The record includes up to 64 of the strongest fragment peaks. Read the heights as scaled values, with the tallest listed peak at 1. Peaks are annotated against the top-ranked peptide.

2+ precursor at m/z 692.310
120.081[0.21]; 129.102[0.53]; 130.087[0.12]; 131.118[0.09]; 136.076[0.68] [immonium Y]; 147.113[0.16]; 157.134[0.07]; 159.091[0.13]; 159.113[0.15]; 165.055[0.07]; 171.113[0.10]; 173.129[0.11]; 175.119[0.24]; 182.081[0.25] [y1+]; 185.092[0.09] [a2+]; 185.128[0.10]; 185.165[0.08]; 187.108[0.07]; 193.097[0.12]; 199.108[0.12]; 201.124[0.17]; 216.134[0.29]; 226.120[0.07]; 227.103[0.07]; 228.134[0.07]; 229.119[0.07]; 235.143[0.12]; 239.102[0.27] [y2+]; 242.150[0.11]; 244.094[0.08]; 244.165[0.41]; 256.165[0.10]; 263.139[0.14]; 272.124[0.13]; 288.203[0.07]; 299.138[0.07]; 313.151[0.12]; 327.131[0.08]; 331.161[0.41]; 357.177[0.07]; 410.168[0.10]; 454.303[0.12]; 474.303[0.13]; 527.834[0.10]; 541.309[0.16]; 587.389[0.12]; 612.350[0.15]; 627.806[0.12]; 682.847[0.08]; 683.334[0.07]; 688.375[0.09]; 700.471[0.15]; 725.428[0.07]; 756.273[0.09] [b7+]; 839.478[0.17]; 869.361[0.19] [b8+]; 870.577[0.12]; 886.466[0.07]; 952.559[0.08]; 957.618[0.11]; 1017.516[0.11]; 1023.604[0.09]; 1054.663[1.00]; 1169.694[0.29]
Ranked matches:
1. DPEDQGNLYIGY - 75%

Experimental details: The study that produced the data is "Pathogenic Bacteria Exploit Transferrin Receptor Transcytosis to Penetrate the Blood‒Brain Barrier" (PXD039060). Sampled organism(s): Homo sapiens. Sample conditions: strain: HBMEC (human brain microvascular endothelial cells). Peptides were produced with trypsin as the protease. Data were collected with HCD fragmentation on Q Exactive HF.